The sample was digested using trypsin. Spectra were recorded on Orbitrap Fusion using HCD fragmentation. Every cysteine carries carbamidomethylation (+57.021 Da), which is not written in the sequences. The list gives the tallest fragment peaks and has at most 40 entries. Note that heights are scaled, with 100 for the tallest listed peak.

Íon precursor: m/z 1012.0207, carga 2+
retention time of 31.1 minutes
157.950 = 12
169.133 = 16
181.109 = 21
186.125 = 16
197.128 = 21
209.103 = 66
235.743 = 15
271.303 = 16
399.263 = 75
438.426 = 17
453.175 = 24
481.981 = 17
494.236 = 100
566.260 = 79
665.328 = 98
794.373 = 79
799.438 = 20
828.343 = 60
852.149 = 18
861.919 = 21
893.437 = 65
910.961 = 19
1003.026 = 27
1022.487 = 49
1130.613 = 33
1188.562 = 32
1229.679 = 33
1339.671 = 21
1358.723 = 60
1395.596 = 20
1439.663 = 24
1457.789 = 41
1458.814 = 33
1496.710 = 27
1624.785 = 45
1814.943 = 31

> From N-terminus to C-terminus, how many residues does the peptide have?
Residues: 19.

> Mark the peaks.
399.263 y4+, 1130.613 y11+, 1229.679 y12+, 1358.723 y13+, 1457.789 y14+, 1814.943 y17+, 209.103 b2+, 453.175 b4+, 566.260 b5+, 665.328 b6+, 794.373 b7+, 893.437 b8+, 1022.487 b9+, 1439.663 b13+, 1496.710 b14+, 1624.785 b15+, 910.961 b17++, 181.109 a2+, 1003.026 precursor-H2O++, 169.133 internal PV-CO, 186.125 internal GK, 197.128 internal PV

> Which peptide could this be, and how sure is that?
{"HADELVEVETTNTGKPVAL": "very high, 99%"}

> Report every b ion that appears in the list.
b2, b4, b5, b6, b7, b8, b9, b13, b14, b15 and b17.